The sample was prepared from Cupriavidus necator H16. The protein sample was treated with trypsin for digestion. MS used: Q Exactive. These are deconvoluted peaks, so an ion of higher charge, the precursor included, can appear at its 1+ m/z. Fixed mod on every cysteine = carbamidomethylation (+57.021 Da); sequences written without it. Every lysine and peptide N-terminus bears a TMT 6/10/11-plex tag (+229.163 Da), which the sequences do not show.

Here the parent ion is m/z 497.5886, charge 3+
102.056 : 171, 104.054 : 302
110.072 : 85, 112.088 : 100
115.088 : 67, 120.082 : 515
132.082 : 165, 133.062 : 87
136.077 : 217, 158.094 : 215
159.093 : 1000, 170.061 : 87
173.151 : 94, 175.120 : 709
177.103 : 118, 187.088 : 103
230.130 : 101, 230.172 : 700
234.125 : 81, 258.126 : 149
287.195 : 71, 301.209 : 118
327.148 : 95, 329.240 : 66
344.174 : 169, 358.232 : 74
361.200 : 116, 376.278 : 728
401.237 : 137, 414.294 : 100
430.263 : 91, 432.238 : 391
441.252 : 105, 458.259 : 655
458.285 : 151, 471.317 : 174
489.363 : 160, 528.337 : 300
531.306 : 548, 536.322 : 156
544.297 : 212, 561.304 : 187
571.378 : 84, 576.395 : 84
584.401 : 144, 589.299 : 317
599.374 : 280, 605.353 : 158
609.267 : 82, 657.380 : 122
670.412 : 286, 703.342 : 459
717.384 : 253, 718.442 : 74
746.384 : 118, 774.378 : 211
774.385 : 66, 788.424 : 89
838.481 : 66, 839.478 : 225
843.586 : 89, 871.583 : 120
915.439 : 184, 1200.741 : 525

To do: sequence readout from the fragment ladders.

The precursor's neutral mass is 1489.744 Da, given m/z 497.5886 and charge 3+.

Here is the y series, read from the C-terminus and starting from water plus a proton (19.018):
y1 175.120: +156.102 = R
y2 361.200: +186.080 = W
y3 432.238: +71.038 = A
y4 531.306: +99.068 = V
y5 717.384: +186.078 = W
y6 788.424: +71.040 = A
Remaining mass between the last y ion and MH+: 702.33 = an open gap

The b-ion series, read from the N-terminus, with a start of 1.007 (one proton):
b1 287.195: +286.188 = G with the terminal +229.16
b2 401.237: +114.042 = N
b3 458.259: +57.022 = G
b4 589.299: +131.040 = M
b5 703.342: +114.043 = N
b6 774.378: +71.036 = A

The peptide comes out as GNGMNAWVAWR, calculated mass 1489.745 Da.

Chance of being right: 99%
Marked peaks: 175.120 = y1, 361.200 = y2, 432.238 = y3, 531.306 = y4, 717.384 = y5, 788.424 = y6, 287.195 = b1, 401.237 = b2, 458.259 = b3, 589.299 = b4, 703.342 = b5, 774.378 = b6, 158.094 = y1-NH3, 344.174 = y2-NH3, 430.263 = a3, 561.304 = a4, 746.384 = a6, 230.130 = internal-AW-CO, 258.126 = internal-AW, 104.054 = immonium M, 112.088 = immonium R-NH3, 159.093 = immonium W, 230.172 = tag ion